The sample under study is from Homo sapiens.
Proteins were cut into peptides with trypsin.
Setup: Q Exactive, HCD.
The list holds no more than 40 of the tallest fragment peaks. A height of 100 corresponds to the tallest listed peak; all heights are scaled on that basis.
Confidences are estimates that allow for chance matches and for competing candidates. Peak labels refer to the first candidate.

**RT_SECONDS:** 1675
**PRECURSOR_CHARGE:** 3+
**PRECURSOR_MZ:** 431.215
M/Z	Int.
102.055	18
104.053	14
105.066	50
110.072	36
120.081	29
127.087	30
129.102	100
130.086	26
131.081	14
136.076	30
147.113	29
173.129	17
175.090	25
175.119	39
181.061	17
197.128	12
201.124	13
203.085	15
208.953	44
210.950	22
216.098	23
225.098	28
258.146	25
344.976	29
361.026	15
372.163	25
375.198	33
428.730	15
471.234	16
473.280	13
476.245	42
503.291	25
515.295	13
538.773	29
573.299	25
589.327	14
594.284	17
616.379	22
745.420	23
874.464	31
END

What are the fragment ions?
ion	m/z
y1	175.12
y3	375.20
y4	503.29
y5	616.38
y6	745.42
y7	874.46
y9²⁺	538.77
b2	216.10
y7-H2O²⁺	428.73
y10-NH3²⁺	594.28
immonium E	102.06
immonium M	104.05

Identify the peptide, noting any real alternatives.
SQAMEELKAER (confidence 99%)

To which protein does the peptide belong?
RNA polymerase-associated protein RTF1 homolog (RTF1, Q92541), residues 279 to 289.

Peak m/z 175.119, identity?
The ion at m/z 175.119 is y1, corresponding to the last residue (R), charge 1+.

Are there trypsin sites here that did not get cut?
The count is 1, after K8.